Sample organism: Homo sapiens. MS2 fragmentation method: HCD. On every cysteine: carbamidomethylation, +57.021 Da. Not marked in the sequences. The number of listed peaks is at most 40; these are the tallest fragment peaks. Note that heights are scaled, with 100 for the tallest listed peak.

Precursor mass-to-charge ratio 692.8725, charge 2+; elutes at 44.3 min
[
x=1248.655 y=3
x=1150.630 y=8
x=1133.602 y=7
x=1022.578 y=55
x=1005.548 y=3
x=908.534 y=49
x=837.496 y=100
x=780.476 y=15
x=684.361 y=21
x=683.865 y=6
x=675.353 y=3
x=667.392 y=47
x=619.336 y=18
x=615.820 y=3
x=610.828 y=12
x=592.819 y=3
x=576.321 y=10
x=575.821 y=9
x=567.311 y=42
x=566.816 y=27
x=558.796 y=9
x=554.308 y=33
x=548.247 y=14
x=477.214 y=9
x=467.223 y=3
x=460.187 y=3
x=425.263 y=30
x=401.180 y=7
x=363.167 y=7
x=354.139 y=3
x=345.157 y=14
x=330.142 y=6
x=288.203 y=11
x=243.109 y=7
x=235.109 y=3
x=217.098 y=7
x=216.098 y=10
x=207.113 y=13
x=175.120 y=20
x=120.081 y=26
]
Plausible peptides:
1. FSQNAGLLEHLR (99%)
Elemental formula: C61H97N19O18 | Precursor mass error: +3.3 ppm | Intensity explained: 96% | Cleavages seen: 11 of 11 | Source protein: Zinc finger and SCAN domain-containing protein 26 (ZSCAN26, Q16670) | Protein positions: 319-330 | Taxon: Homo sapiens | Residues whose order the peaks leave open: none
Explained peaks: 175.120 is y1, 288.203 is y2, 425.263 is y3, 554.308 is y4, 667.392 is y5, 780.476 is y6, 837.496 is y7, 908.534 is y8, 1022.578 is y9, 1150.630 is y10, 575.821 is y10++, 619.336 is y11++, 235.109 is b2, 363.167 is b3, 477.214 is b4, 548.247 is b5, 1005.548 is y9-NH3, 1133.602 is y10-NH3, 566.816 is y10-H2O++, 567.311 is y10-NH3++, 610.828 is y11-NH3++, 217.098 is b2-H2O, 345.157 is b3-H2O, 460.187 is b4-NH3, 207.113 is a2, 683.865 is precursor-H2O++, 684.361 is precursor-NH3++, 216.098 is internal-SQ, 243.109 is internal-QN, 330.142 is internal-SQN, 401.180 is internal-SQNA, 120.081 is imm. F, 576.321 is y10++ iso1